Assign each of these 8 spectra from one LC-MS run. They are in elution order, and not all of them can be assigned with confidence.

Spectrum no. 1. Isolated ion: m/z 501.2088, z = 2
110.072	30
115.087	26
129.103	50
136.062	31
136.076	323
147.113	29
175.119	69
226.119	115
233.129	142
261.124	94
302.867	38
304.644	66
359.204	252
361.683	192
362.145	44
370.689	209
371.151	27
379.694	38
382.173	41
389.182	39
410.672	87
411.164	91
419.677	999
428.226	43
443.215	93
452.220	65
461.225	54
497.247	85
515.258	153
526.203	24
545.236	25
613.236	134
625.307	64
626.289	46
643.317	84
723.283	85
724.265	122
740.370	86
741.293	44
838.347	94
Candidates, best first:
1) YPQSS[+79.9663]PSR	99%
Mods: phosphorylation on S5
Molecular formula: C39H61N12O17P
Precursor error: +1.5 ppm
Protein match: UPF0606 protein KIAA1549L (KIAA1549L, Q6ZVL6)
Peaks accounted for:
m/z 136.08: Y immonium
m/z 175.12: y1
m/z 226.12: int(PQ)
m/z 233.13: a2
m/z 261.12: b2
m/z 359.20: y3
m/z 362.15: y6-18(2+)
m/z 370.69: y7-98(2+)
m/z 371.15: y6(2+)
m/z 389.18: b3
m/z 410.67: y7-18(2+)
m/z 411.16: y7-17(2+)
m/z 419.68: y7(2+)
m/z 428.23: y4-98
m/z 452.22: precursor-98(2+)
m/z 515.26: y5-98
m/z 526.20: y4
m/z 545.24: b5-98
m/z 613.24: y5
m/z 643.32: y6-98
m/z 723.28: y6-18
m/z 724.27: y6-17
m/z 740.37: y7-98
m/z 741.29: y6
m/z 838.35: y7

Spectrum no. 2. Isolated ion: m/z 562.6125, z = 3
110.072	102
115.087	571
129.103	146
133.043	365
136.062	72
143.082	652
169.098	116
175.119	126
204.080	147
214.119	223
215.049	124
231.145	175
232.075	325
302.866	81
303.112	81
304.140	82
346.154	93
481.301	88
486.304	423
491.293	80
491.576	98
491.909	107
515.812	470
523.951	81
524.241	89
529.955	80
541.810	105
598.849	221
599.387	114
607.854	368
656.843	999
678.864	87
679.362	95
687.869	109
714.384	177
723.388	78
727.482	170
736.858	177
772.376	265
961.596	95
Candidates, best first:
1) AAAC[+57.0215]PSS[+79.9663]PHKIPLTR	98%
Mods: carbamidomethylation on C4 and phosphorylation on S7
Molecular formula: C69H117N22O23PS
Precursor error: +2.2 ppm
Protein match: SLIT-ROBO Rho GTPase-activating protein 3 (SRGAP3, O43295)
Peaks accounted for:
m/z 110.07: H immonium
m/z 115.09: a2
m/z 133.04: C(cam) immonium
m/z 143.08: b2
m/z 175.12: y1
m/z 204.08: int(AC[+57.0215]-28)
m/z 214.12: b3
m/z 232.08: int(AC[+57.0215])
m/z 303.11: int(AAC[+57.0215])
m/z 481.30: y8(2+)
m/z 486.30: y4
m/z 491.58: y12(3+)
m/z 491.91: y12(3+)+i
m/z 515.81: y9-98(2+)
m/z 529.96: precursor-98(3+)
m/z 599.39: y5
m/z 607.85: y11-98(2+)
m/z 656.84: y11(2+)
m/z 687.87: y12-98(2+)
m/z 723.39: y13-98(2+)
m/z 727.48: y6
m/z 736.86: y12(2+)
m/z 772.38: y13(2+)
m/z 961.60: y8

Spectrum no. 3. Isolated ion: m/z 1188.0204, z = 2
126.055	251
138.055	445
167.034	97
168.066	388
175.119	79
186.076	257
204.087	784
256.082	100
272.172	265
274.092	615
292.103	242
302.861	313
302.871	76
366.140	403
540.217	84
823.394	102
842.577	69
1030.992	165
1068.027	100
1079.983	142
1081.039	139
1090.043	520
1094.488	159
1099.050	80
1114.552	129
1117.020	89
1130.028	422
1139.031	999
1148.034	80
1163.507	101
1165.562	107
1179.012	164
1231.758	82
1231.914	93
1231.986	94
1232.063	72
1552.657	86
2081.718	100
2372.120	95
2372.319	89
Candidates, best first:
1) TDHGAEIVYKS[+79.9663]PVVSGDTS[+79.9663]PR	80%
2) TDHGAEIVYKS[+79.9663]PVVSGDT[+79.9663]SPR	10%
Protein match: Microtubule-associated protein tau (MAPT, P10636)
Peaks accounted for (top candidate):
m/z 175.12: y1
m/z 272.17: y2
m/z 540.22: y4
m/z 823.39: b8
m/z 1030.99: y19-98(2+)
m/z 1079.98: y19(2+)
m/z 1094.49: y10
m/z 1114.55: b10
m/z 1139.03: precursor-98(2+)
m/z 1163.51: y11-98
m/z 1179.01: precursor-18(2+)
m/z 1552.66: y13

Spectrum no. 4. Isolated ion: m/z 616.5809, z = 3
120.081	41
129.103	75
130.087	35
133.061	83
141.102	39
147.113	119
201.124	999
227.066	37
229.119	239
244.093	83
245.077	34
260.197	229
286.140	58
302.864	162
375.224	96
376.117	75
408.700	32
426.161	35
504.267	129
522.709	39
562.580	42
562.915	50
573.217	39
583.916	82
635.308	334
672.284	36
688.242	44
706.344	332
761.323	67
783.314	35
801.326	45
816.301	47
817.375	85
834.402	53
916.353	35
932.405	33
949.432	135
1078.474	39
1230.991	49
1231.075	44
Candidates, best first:
1) DIGSES[+79.9663]TEDQAMEDIK	50%
2) DIGS[+79.9663]ESTEDQAMEDIK	45%
Protein match: Alpha-S1-casein (CSN1S1, P02662)
Peaks accounted for (top candidate):
m/z 129.10: y1-18
m/z 130.09: y1-17
m/z 147.11: y1
m/z 201.12: a2
m/z 227.07: int(ED-18)
m/z 229.12: b2
m/z 244.09: int(DQ)
m/z 245.08: int(ED)
m/z 260.20: y2
m/z 286.14: b3
m/z 375.22: y3
m/z 376.12: int(MED)
m/z 408.70: y7-18(2+)
m/z 504.27: y4
m/z 583.92: precursor-98(3+)
m/z 635.31: y5
m/z 672.28: b7-98
m/z 706.34: y6
m/z 761.32: y14-98(2+)
m/z 801.33: b8-98
m/z 817.38: y7-17
m/z 834.40: y7
m/z 916.35: b9-98
m/z 932.41: y8-17
m/z 949.43: y8
m/z 1078.47: y9

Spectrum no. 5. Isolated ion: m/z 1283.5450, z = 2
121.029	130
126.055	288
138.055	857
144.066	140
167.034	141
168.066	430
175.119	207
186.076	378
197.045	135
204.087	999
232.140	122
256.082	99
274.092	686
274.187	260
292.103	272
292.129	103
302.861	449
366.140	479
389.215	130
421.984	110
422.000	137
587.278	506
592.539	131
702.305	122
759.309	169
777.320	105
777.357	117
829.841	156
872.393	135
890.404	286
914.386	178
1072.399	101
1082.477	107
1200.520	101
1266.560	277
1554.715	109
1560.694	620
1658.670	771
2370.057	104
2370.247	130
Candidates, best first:
1) EWYQSTIPQS[+79.9663]PSPAPDDPEEGR	90%
Mods: phosphorylation on S10
Molecular formula: C108H157N28O43P
Precursor error: +2.2 ppm
Protein match: 3',5'-cyclic-AMP phosphodiesterase 4D (PDE4D, Q08499)
Peaks accounted for:
m/z 175.12: y1
m/z 232.14: y2
m/z 587.28: y5
m/z 702.31: y6
m/z 777.32: b6-18
m/z 829.84: y15(2+)
m/z 890.40: b7-18
m/z 914.39: y8
m/z 1082.48: y10
m/z 1266.56: y12
m/z 1554.72: b14-98
m/z 1560.69: y15-98
m/z 1658.67: y15

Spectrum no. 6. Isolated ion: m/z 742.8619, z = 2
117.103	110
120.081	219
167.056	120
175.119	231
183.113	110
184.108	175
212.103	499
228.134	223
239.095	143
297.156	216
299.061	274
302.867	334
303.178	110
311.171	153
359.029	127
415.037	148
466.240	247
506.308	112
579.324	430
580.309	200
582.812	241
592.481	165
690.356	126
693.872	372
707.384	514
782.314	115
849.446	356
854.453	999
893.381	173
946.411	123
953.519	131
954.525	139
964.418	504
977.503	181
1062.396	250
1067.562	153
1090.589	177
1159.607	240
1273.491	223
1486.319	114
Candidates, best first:
1) VQS[+79.9663]LQDEVAFLR	99%
Mods: phosphorylation on S3
Molecular formula: C62H102N17O23P
Precursor error: +1.4 ppm
Protein match: Neurofilament medium polypeptide (NEFM, P07197)
Peaks accounted for:
m/z 120.08: F immonium
m/z 175.12: y1
m/z 228.13: b2
m/z 297.16: b3-98
m/z 506.31: y4
m/z 580.31: y10-98(2+)
m/z 693.87: precursor-98(2+)
m/z 849.45: y7
m/z 977.50: y8
m/z 1090.59: y9
m/z 1159.61: y10-98

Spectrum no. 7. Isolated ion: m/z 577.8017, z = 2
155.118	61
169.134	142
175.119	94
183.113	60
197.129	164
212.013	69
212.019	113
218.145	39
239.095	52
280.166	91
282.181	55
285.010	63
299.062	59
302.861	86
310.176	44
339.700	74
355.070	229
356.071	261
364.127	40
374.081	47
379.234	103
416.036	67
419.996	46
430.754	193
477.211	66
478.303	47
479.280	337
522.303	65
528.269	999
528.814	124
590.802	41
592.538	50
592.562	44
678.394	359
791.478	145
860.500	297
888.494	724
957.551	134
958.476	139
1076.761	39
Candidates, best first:
1) VPS[+79.9663]LVGSFIR	99%
Mods: phosphorylation on S3
Molecular formula: C50H84N13O16P
Precursor error: -0.7 ppm
Protein match: Glutathione S-transferase omega-1 (GSTO1, P78417)
Peaks accounted for:
m/z 169.13: a2
m/z 175.12: y1
m/z 197.13: b2
m/z 339.70: y6(2+)
m/z 364.13: b3
m/z 379.23: b4-98
m/z 430.75: y8-98(2+)
m/z 477.21: b4
m/z 478.30: b5-98
m/z 479.28: y9-98(2+)
m/z 522.30: y4
m/z 528.27: y9(2+)
m/z 528.81: precursor-98(2+)
m/z 678.39: y6
m/z 791.48: y7
m/z 860.50: y8-98
m/z 957.55: y9-98
m/z 958.48: y8

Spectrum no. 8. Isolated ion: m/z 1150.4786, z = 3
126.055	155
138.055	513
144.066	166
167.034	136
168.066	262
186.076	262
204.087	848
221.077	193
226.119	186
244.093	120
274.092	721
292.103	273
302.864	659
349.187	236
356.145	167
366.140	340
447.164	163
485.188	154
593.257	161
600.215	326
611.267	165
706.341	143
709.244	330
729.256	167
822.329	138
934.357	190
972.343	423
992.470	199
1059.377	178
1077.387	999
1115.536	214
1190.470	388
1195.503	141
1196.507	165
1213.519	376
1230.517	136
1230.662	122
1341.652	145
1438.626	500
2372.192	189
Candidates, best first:
1) APPT[+79.9663]PPPSTDTAPQPDSS[+79.9663]LEILPEEEDEGADS	30%
2) APPT[+79.9663]PPPSTDTAPQPDS[+79.9663]SLEILPEEEDEGADS	25%
Peaks accounted for (top candidate):
m/z 221.08: y2
m/z 244.09: int(GAD)
m/z 349.19: b4-98
m/z 356.15: int(PEE)
m/z 447.16: b4
m/z 485.19: int(PEEE)
m/z 600.22: int(PEEED)
m/z 709.24: int(PDSS[+79.9663]LE)
m/z 729.26: int(PEEEDE)
m/z 1059.38: y10-18
m/z 1077.39: y10
m/z 1115.54: b12-98
m/z 1190.47: y11
m/z 1195.50: b12-18
m/z 1196.51: b12-18+i
m/z 1213.52: b12
m/z 1438.63: b14

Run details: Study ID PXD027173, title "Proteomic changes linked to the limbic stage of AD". The biological source of the sample is Homo sapiens. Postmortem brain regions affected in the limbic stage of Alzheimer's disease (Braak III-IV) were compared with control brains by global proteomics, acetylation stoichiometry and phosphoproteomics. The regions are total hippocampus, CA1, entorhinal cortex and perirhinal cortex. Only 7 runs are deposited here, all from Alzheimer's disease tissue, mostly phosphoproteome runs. Experimental condition: material: brain tissue, entorhinal cortex; clinical group: Alzheimer's disease (Braak stage III-IV); extract: Fe(III)-IMAC phosphopeptide enrichment. The digest was prepared with trypsin. Data were collected with HCD fragmentation on Q Exactive HF.